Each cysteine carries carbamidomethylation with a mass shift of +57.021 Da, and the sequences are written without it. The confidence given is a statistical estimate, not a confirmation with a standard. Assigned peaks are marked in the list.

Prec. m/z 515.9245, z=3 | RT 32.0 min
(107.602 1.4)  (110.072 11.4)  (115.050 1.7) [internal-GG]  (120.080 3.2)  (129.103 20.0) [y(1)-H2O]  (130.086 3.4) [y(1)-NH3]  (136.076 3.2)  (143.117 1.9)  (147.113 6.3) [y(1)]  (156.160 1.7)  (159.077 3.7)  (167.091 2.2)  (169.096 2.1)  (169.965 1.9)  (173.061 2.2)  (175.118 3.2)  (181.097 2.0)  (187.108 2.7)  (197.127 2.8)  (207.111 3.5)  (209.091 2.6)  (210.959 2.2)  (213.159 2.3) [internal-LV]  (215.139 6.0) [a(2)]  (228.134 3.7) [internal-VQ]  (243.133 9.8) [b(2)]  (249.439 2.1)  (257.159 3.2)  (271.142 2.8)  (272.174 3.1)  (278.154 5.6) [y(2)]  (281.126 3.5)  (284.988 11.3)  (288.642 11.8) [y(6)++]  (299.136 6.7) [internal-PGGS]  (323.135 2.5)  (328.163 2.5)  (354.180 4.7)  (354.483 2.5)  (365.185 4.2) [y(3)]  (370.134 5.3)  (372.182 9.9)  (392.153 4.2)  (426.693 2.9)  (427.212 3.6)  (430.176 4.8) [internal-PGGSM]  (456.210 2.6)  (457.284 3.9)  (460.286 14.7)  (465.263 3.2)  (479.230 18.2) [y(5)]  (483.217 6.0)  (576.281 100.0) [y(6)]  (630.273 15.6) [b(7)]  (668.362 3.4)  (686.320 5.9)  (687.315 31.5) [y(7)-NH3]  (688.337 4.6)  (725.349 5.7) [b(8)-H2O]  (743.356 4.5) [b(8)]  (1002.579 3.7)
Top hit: LEESGGGLVQPGGSMK
Reliability: 50%
Could also be: IEESGGGLVQPGGSMK, 50%

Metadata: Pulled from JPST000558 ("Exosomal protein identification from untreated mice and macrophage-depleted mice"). The specimen is from Mus musculus. Experimental condition: material: plasma-derived exosomes; treatment: macrophage depletion. Digestion of the proteins employed trypsin. Acquisition was done on Q Exactive.